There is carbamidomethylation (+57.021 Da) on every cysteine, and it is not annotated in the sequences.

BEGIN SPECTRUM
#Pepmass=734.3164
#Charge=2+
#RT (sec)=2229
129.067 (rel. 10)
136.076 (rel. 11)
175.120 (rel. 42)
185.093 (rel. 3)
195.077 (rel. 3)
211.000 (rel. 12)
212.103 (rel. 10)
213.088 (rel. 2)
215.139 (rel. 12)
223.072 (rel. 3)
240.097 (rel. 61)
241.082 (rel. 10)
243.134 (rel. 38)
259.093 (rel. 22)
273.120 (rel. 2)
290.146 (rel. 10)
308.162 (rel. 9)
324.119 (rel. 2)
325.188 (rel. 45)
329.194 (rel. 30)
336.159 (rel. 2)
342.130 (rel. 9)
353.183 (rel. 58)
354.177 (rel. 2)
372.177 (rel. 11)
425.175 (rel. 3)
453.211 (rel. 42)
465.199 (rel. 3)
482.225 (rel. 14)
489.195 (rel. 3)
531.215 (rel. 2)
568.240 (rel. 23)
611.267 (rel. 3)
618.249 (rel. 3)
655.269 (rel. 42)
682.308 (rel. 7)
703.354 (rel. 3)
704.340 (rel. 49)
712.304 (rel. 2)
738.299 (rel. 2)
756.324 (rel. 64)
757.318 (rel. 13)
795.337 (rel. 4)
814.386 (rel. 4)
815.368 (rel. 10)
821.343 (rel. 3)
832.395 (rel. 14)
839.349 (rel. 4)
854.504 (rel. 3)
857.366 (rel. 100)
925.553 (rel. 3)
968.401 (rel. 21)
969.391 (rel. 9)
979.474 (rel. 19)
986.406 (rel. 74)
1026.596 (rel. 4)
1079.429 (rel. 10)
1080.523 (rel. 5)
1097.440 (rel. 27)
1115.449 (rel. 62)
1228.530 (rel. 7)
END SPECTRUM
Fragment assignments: [(175.120, "y1"), (290.146, "y2"), (453.211, "y3"), (568.240, "y4"), (655.269, "y5"), (756.324, "y6"), (857.366, "y7"), (986.406, "y8"), (1115.449, "y9"), (1228.530, "y10"), (240.097, "b2"), (353.183, "b3"), (482.225, "b4"), (611.267, "b5"), (273.120, "y2-NH3"), (738.299, "y6-H2O"), (839.349, "y7-H2O"), (968.401, "y8-H2O"), (969.391, "y8-NH3"), (1097.440, "y9-H2O"), (223.072, "b2-NH3"), (336.159, "b3-NH3"), (465.199, "b4-NH3"), (212.103, "a2"), (325.188, "a3"), (215.139, "internal IE-CO"), (241.082, "internal EE-H2O"), (243.134, "internal IE"), (259.093, "internal EE"), (372.177, "internal IEE"), (136.076, "immonium Y")]
Sequence: [Gln->pyro-Glu]-QQIEETTSDYDR
Match confidence: confident
Mods: cyclisation to pyroglutamate on the N-terminus
Molecular formula: C60H90N16O27
Monoisotopic mass: 1466.6161 Da
Cleavages seen: 10 of 11
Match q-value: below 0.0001
Protein match: Chaperonin GroEL (groEL, P0CB35)
Taxon: Brucella abortus

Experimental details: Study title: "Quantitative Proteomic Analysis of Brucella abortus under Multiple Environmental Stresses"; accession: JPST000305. Derived from Brucella abortus. Experimental condition: strain: 104-M; material: cells. Digest: trypsin. Spectrometer: Q Exactive.